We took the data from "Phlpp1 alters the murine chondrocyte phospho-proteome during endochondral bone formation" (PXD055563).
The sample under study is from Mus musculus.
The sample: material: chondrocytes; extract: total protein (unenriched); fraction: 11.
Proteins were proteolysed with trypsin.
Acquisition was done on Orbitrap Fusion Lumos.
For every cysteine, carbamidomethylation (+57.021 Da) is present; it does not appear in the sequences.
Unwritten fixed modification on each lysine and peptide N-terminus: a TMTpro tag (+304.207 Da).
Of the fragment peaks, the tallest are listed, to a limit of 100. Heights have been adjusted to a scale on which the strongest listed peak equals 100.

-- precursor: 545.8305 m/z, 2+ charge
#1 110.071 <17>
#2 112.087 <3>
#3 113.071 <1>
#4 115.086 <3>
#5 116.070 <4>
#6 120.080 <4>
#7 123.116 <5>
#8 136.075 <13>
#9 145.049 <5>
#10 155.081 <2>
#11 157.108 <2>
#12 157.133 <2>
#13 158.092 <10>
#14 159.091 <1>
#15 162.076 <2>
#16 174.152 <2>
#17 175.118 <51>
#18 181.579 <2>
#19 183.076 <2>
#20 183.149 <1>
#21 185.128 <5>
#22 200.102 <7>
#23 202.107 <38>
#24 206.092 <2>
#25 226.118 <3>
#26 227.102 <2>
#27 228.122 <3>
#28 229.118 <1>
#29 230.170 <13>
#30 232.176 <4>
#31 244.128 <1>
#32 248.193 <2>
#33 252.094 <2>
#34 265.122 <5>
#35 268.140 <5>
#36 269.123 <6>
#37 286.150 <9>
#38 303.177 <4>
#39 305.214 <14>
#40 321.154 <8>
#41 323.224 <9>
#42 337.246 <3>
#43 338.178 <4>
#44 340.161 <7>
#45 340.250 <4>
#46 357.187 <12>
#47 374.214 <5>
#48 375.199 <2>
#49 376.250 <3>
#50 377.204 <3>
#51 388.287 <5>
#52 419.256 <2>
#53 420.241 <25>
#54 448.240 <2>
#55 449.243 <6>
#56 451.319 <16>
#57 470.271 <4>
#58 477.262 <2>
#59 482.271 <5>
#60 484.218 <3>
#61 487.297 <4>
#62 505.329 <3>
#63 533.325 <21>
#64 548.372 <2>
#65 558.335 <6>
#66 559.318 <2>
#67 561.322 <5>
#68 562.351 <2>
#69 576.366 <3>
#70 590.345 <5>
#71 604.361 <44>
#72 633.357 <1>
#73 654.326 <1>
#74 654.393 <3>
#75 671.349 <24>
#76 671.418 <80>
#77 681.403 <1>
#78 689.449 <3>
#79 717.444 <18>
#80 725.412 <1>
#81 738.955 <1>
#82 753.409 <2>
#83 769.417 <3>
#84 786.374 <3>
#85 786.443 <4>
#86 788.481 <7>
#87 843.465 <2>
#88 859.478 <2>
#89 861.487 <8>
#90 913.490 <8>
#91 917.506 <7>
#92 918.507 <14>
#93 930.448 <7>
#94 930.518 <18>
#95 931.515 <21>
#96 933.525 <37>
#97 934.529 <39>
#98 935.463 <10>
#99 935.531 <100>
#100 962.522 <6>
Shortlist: {"DIAIAQR": "99%"}
Molecular formula: C41[13C]7H84N12[15N]2O14
Mass error: -0.2 ppm
Explained intensity: 36%
Bond coverage: 6 of 6
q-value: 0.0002
From protein: ATPase MORC2A (Morc2a, Q69ZX6)
Measured neutral mass: 1089.646 Da
Stretches of unproven order: none
Peak identities: 175.118 (y1), 303.177 (y2), 374.214 (y3), 487.297 (y4), 558.335 (y5), 671.418 (y6), 420.241 (b1), 533.325 (b2), 604.361 (b3), 717.444 (b4), 788.481 (b5), 157.108 (y1-H2O), 158.092 (y1-NH3), 286.150 (y2-NH3), 357.187 (y3-NH3), 470.271 (y4-NH3), 654.393 (y6-NH3), 505.329 (a2), 576.366 (a3), 689.449 (a4), 112.087 (imm(R-NH3)), 305.214 (cleaved tag)